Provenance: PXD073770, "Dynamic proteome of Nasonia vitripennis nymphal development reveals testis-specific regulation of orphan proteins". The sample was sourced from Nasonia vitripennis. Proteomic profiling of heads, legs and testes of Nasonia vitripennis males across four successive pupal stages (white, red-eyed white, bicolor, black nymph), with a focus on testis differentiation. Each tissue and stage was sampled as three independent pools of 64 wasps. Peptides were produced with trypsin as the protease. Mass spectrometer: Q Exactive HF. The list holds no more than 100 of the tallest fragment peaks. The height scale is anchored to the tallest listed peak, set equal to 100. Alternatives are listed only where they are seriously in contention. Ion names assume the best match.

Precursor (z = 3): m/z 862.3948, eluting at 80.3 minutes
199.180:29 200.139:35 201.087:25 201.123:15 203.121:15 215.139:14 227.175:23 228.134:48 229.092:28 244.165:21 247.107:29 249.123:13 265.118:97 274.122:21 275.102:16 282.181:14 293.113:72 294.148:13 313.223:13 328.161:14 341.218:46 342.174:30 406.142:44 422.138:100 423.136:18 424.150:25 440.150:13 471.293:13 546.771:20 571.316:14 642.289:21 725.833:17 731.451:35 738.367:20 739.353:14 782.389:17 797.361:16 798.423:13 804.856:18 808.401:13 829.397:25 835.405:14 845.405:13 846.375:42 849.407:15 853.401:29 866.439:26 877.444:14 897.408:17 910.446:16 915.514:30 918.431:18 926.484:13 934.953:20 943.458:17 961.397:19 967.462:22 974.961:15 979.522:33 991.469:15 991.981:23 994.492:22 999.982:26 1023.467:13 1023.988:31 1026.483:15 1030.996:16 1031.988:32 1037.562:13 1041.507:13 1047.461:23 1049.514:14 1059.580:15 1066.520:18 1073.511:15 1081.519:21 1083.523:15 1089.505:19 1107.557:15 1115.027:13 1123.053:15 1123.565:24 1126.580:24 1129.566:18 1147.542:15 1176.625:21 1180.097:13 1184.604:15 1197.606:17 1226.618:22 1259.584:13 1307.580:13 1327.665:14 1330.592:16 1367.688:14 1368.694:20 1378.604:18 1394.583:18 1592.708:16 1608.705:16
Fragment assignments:
294.15: y2
642.29: y5
846.38: y7
961.40: y8
1089.51: y9
1307.58: y11
1378.60: y12
739.35: y13^2+
1592.71: y14
853.40: y15^2+
1023.99: y18^2+
1073.51: y19^2+
293.11: b2
440.15: b3
897.41: y8-CH4SO
991.98: y18-CH4SO^2+
275.10: b2-H2O
422.14: b3-H2O
265.12: a2
328.16: internal VNN
341.22: internal NLI
342.17: internal NNL
Putative peptide: EYM(ox)VNNLIDVASMKDGFSFNM(ox)K - firm, 98%
Modifications: oxidation on M3 and oxidation on M21; Precursor error: -0.9 ppm; Bonds covered: 13 of 21; From protein: Uncharacterized protein (A0A7M7TCF4); Location: 487-508; Taxon: Nasonia vitripennis; Residues the ladder does not order: E1-Y2, N5-L7, S12-M13, G16-F17, S18-N20, M21-K22